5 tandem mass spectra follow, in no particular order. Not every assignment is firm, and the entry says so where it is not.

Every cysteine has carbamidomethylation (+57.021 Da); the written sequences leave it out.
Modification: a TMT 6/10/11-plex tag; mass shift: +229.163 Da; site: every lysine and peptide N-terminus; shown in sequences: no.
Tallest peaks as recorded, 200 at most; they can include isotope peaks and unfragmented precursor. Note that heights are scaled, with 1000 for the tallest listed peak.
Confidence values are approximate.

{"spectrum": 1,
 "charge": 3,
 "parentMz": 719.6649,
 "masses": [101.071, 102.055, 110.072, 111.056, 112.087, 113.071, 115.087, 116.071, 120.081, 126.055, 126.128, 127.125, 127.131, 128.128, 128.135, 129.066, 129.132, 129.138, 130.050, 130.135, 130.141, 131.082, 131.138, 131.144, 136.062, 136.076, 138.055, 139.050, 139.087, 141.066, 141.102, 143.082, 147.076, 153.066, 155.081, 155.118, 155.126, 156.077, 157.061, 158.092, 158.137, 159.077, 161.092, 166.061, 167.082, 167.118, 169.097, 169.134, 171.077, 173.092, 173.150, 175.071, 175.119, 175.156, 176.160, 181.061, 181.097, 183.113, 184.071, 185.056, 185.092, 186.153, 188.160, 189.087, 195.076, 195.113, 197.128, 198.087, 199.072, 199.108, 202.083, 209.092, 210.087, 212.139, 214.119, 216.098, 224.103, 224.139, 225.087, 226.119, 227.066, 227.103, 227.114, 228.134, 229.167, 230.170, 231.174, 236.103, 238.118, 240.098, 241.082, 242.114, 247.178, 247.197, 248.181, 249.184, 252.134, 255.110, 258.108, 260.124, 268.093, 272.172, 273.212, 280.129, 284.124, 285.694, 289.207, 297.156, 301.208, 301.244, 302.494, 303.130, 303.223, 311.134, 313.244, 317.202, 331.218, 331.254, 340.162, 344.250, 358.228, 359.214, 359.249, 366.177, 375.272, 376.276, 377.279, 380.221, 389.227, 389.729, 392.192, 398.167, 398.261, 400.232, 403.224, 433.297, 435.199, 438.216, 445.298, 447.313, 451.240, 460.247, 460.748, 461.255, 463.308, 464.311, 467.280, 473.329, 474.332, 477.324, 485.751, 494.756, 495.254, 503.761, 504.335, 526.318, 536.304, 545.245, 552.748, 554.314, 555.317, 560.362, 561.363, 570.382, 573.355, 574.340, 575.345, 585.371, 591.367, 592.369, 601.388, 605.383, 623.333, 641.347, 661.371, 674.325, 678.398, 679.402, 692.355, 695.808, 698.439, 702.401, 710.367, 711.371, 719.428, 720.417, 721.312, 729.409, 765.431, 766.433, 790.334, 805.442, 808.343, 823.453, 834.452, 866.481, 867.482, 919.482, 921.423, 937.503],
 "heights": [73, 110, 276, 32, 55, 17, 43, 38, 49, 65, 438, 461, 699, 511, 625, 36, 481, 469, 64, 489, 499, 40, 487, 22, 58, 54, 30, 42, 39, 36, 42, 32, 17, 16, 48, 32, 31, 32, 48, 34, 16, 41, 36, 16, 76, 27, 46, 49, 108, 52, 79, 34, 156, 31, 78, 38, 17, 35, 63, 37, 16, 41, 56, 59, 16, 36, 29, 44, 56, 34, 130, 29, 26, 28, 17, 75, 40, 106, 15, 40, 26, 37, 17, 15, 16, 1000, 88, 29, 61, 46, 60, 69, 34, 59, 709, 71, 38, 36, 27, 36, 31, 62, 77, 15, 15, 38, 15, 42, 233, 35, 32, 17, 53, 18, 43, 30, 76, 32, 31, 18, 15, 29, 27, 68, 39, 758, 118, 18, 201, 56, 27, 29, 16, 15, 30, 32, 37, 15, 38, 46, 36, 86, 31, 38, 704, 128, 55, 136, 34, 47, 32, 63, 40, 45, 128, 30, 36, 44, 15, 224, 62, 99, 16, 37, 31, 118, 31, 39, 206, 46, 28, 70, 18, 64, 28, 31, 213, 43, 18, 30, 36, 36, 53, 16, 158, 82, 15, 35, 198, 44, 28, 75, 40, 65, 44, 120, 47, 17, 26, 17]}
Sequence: APS[+79.9663]SSS[+79.9663]LNSATSSQSK
Confidence in the match: 35%
Runners-up: APSS[+79.9663]SS[+79.9663]LNSATSSQSK, probability 20%; APSSS[+79.9663]S[+79.9663]LNSATSSQSK, probability 15%; APS[+79.9663]SSSLNS[+79.9663]ATSSQSK, probability 10%
Localization is not certain.
Measured neutral mass: 2155.973 Da
Annotation for the leading candidate: 376.276 is y1, 463.308 is y2, 591.367 is y3, 678.398 is y4, 765.431 is y5, 866.481 is y6, 301.208 is b1, 398.261 is b2, 359.249 is y1-NH3, 445.298 is y2-H2O, 573.355 is y3-H2O, 574.340 is y3-NH3, 661.371 is y4-NH3, 467.280 is b3-H3PO4, 554.314 is b4-H3PO4, 641.347 is b5-H3PO4, 721.312 is b5-H2O, 808.343 is b6-H3PO4, 921.423 is b7-H3PO4, 273.212 is a1, 242.114 is int. SAT-H2O, 260.124 is int. SAT, 303.130 is int. SSQ, 101.071 is imm Q, 230.170 is intact tag, 126.128 is reporter ion, 127.125 is reporter ion, 127.131 is reporter ion, 128.128 is reporter ion, 128.135 is reporter ion, 129.132 is reporter ion, 129.138 is reporter ion, 130.135 is reporter ion, 130.141 is reporter ion, 131.138 is reporter ion, 131.144 is reporter ion, 231.174 is intact tag 13C, 377.279 is y1 13C, 464.311 is y2 13C, 555.317 is b4-H3PO4 13C, 575.345 is y3-NH3 13C, 592.369 is y3 13C, 679.402 is y4 13C, 766.433 is y5 13C, 867.482 is y6 13C

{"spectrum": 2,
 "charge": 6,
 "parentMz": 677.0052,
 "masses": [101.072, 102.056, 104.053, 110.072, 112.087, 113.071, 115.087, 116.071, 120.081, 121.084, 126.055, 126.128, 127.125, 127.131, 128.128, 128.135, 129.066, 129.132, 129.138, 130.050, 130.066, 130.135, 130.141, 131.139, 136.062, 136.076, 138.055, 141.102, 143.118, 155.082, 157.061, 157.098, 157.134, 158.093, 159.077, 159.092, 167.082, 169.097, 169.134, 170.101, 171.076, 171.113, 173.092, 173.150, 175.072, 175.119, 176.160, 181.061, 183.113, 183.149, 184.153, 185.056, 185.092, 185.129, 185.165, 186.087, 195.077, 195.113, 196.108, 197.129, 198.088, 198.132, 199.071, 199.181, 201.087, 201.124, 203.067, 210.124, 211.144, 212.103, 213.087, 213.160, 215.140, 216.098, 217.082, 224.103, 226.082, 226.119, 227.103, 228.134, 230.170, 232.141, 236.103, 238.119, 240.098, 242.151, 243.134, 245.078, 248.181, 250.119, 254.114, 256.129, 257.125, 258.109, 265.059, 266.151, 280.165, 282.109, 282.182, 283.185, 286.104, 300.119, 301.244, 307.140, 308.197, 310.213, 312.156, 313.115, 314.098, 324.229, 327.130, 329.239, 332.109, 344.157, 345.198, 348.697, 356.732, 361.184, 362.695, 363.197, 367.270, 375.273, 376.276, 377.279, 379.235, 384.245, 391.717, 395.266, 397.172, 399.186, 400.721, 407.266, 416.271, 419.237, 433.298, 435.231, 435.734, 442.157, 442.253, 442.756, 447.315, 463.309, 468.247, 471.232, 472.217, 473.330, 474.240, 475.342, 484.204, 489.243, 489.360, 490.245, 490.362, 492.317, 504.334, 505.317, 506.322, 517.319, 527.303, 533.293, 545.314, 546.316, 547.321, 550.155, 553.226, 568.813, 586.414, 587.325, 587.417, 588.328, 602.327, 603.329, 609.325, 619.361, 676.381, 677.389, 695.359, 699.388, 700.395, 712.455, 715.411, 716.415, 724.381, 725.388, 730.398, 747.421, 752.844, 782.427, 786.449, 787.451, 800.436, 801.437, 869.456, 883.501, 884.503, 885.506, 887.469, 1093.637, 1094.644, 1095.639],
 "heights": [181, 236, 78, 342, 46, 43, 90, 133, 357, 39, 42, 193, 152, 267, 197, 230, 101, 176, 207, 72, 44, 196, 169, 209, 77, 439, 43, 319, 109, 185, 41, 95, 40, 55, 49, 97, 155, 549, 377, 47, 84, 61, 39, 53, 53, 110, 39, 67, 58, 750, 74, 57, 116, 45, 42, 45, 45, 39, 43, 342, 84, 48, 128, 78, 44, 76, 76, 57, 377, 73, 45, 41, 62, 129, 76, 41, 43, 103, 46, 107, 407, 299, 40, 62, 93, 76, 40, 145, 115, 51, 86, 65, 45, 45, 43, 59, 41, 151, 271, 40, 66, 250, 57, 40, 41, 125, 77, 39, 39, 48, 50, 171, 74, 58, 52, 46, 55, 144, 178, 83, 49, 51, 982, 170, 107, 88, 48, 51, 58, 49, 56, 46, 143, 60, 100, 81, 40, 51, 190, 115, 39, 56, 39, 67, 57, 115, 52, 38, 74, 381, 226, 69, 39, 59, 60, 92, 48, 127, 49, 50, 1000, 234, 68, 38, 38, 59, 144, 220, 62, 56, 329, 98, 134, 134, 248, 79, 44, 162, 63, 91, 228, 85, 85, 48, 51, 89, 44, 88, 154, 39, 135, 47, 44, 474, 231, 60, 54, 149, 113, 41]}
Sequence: not identified
Measured neutral mass: 4055.988 Da

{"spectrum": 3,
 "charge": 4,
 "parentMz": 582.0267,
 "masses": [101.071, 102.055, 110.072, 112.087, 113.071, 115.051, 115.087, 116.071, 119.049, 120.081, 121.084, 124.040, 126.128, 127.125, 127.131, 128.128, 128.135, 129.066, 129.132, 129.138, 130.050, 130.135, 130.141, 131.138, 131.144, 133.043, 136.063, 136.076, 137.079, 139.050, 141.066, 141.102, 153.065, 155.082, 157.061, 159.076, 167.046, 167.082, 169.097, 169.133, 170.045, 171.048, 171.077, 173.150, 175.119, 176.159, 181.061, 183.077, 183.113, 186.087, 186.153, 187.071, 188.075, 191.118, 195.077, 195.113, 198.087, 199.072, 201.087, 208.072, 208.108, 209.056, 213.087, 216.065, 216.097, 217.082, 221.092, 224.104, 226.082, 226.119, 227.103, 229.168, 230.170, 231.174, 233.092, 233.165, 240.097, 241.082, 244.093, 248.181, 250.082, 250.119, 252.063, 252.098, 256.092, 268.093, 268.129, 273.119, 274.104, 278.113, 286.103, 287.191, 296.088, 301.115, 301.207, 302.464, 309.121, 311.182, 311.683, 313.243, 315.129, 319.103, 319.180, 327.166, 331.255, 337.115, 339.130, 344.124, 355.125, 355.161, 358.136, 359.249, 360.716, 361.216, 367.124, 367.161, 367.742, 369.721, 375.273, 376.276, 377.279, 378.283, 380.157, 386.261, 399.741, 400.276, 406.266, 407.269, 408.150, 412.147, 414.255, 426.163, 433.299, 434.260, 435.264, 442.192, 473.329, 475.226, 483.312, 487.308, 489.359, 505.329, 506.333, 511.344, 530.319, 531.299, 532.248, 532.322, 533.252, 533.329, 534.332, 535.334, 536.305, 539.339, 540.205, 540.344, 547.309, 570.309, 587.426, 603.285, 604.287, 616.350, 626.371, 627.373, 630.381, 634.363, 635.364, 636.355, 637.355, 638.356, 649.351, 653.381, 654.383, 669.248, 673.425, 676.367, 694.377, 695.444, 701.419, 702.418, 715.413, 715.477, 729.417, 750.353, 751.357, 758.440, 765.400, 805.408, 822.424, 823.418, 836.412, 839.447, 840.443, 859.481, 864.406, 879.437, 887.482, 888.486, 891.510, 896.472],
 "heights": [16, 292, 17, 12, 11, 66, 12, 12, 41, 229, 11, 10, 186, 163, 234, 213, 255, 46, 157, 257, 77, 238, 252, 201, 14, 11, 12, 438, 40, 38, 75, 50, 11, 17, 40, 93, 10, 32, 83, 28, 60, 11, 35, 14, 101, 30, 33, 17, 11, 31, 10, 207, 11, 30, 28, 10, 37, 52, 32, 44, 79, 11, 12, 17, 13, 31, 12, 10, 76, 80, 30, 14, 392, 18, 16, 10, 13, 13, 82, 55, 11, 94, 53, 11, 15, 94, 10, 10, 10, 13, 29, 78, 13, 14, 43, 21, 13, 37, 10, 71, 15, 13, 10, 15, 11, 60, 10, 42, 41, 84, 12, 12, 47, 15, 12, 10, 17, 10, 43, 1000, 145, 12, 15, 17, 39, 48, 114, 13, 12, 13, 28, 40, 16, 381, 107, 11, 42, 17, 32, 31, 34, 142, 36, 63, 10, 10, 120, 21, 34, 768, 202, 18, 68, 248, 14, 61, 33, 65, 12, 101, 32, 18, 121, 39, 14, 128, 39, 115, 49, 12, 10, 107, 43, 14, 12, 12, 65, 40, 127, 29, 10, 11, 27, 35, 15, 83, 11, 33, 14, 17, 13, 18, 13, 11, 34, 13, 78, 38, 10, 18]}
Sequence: no peptide assigned
Measured neutral mass: 2324.078 Da

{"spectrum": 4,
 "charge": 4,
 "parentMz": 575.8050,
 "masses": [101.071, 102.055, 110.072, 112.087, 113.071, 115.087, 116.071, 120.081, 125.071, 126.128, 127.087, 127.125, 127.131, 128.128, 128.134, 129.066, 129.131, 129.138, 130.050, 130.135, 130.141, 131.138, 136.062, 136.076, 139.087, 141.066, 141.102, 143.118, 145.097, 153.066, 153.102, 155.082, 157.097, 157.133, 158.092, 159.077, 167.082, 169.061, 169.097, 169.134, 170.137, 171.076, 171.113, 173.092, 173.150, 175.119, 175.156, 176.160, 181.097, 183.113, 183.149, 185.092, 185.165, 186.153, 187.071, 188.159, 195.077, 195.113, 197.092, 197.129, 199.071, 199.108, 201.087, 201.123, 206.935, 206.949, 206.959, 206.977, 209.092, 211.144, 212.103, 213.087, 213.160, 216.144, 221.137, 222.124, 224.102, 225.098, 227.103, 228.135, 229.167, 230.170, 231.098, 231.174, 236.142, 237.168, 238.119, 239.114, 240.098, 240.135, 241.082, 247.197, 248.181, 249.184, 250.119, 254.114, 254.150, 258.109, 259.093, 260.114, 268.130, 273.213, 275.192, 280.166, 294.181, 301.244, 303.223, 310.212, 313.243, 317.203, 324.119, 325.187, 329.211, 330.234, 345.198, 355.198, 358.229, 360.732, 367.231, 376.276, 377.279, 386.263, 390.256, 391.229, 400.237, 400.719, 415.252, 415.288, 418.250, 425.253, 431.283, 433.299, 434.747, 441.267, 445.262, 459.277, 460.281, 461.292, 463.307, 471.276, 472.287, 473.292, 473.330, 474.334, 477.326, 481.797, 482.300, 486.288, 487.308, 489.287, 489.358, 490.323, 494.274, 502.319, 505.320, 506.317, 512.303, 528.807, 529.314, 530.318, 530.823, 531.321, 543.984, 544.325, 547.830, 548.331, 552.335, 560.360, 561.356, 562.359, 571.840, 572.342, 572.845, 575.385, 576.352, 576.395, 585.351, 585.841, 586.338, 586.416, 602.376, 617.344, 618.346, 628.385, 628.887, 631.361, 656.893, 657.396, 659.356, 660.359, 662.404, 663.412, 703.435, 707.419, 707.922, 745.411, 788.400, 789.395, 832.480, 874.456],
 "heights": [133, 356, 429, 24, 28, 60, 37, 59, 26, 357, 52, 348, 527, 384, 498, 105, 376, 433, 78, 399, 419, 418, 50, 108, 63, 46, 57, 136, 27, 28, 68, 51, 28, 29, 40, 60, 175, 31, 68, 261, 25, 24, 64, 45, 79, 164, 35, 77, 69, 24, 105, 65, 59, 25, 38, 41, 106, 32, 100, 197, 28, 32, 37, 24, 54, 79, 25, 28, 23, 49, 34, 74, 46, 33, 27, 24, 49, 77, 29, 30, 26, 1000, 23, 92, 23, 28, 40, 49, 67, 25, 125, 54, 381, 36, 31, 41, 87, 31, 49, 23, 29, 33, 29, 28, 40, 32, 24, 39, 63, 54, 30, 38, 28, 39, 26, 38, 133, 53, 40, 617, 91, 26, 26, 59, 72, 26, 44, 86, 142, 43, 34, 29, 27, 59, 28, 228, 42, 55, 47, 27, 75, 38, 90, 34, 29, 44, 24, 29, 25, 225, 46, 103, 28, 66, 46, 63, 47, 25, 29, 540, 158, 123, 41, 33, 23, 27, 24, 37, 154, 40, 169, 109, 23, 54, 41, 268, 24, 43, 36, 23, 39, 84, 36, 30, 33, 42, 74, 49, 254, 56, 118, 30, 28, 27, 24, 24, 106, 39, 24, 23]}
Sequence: none found
Measured neutral mass: 2299.191 Da

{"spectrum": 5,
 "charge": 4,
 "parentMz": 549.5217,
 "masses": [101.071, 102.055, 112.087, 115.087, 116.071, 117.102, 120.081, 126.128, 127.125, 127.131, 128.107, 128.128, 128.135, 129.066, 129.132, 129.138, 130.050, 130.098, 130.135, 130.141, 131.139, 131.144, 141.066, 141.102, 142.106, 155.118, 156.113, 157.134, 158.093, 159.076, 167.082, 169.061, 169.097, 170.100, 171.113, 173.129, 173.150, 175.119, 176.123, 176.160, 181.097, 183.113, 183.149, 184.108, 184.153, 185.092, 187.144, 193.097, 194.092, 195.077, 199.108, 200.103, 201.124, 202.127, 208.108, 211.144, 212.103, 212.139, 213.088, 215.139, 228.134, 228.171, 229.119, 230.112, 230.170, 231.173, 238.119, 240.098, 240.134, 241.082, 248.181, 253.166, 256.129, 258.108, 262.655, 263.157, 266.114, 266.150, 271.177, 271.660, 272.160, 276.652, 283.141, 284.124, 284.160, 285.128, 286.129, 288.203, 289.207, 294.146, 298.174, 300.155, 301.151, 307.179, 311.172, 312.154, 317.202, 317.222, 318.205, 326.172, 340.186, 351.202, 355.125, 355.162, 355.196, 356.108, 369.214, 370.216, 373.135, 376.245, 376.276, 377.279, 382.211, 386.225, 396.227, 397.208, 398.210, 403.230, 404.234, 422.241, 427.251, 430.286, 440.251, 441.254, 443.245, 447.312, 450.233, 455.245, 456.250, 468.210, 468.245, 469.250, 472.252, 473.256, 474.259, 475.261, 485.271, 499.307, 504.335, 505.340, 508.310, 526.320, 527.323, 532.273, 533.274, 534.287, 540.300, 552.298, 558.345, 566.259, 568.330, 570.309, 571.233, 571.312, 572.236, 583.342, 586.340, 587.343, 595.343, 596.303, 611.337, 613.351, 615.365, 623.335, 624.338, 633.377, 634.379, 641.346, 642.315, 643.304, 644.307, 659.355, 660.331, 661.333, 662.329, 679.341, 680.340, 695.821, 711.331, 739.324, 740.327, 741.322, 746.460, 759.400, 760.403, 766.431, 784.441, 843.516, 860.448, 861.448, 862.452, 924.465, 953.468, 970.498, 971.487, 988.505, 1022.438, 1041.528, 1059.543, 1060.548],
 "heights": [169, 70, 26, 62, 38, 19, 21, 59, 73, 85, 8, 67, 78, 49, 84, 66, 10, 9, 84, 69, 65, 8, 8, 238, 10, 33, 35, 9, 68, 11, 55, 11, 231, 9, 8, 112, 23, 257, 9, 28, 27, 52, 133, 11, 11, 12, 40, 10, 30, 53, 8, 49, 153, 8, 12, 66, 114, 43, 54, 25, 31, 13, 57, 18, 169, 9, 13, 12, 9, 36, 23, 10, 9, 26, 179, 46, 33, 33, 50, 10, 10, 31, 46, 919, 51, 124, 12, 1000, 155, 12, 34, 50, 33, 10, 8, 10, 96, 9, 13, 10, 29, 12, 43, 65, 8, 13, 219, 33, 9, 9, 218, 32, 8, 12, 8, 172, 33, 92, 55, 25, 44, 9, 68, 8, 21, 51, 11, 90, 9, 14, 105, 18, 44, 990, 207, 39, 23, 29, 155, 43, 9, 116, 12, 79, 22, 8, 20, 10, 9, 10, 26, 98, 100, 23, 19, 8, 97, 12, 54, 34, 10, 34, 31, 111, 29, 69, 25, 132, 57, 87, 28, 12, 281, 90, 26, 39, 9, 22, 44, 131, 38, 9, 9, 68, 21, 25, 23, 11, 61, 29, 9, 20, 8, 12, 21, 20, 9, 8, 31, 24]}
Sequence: unidentified
Measured neutral mass: 2194.058 Da

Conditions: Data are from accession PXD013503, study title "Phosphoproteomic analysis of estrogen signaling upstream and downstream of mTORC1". Organism(s): Homo sapiens. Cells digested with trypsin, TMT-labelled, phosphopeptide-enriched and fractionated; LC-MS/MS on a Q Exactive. The instrument in this experiment was Q Exactive.